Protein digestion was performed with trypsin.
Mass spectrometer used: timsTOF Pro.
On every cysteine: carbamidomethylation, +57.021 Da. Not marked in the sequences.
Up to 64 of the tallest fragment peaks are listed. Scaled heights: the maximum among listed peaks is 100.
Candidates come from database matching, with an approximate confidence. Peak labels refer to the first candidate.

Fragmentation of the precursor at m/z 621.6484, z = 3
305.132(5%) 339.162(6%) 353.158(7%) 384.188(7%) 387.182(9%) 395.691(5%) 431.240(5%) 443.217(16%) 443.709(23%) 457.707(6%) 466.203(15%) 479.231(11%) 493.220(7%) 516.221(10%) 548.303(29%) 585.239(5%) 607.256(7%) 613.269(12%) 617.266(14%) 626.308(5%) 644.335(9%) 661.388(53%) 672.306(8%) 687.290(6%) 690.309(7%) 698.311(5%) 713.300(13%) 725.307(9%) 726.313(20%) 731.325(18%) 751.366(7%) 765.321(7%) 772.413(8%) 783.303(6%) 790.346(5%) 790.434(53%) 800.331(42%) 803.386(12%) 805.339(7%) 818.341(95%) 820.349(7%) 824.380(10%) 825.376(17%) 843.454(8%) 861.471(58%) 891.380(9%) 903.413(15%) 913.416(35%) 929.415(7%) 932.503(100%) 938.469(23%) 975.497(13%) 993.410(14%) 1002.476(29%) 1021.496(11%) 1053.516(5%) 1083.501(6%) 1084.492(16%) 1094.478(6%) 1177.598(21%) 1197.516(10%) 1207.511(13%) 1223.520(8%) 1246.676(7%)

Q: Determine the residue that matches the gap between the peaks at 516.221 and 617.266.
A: A difference of 101.045 is observed; it matches threonine (T), residue mass 101.048.

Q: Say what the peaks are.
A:
ion	m/z
b(3)	353.158
y(8)(2+)	431.240
b(8)-NH3(2+)	457.707
b(9)-NH3(2+)	493.220
b(4)	516.221
y(5)	548.303
b(5)	617.266
y(6)	661.388
b(6)-H2O	713.300
b(6)	731.325
y(7)-H2O	772.413
a(7)	790.346
y(7)	790.434
b(7)-H2O	800.331
b(7)	818.341
y(8)-H2O	843.454
y(8)	861.471
b(8)-H2O	913.416
y(9)	932.503
b(9)	1002.476
y(12)	1246.676

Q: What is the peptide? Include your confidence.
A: SQHYTNSIAAELNSSIK
Confidence: very strong, 99%

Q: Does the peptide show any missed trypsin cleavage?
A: None were missed.

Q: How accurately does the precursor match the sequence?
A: Computed m/z 621.6463, giving +3.4 ppm error.

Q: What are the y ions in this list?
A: y5, y6, y7, y8, y9 and y12.

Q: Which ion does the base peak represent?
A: At m/z 932.503 the ion is y(9), which denotes the last 9 residues (AAELNSSIK), charge 1+.